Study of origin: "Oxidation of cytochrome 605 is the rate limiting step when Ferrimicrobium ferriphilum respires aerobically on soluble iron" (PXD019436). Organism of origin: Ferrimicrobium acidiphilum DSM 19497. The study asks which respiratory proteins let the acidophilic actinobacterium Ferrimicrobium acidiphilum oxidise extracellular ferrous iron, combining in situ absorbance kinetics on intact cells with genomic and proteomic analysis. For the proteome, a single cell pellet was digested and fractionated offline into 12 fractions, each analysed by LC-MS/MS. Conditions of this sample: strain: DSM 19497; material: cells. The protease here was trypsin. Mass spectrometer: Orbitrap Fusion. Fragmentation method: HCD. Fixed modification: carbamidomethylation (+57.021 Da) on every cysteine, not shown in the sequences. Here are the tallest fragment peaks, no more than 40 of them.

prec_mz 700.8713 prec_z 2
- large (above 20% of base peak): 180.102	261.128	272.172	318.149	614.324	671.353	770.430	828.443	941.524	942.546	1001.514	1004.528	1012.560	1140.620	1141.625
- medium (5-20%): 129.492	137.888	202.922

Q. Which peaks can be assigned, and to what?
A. [(1141.63, "y11 iso1"), (1140.62, "y11"), (828.44, "y7"), (1012.56, "y9"), (941.52, "y8"), (272.17, "y2"), (261.13, "b2"), (318.15, "b3")]

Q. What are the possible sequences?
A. IM(+15.99)GAAIAQ(+0.98)LGWPR (confidence 0.90)

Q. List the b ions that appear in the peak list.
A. b2 and b3.

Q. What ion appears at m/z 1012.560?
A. At m/z 1012.560: y9, corresponding to the last 9 residues (AIAQLGWPR), charge 1+.

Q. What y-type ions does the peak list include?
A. y2, y7, y8, y9 and y11.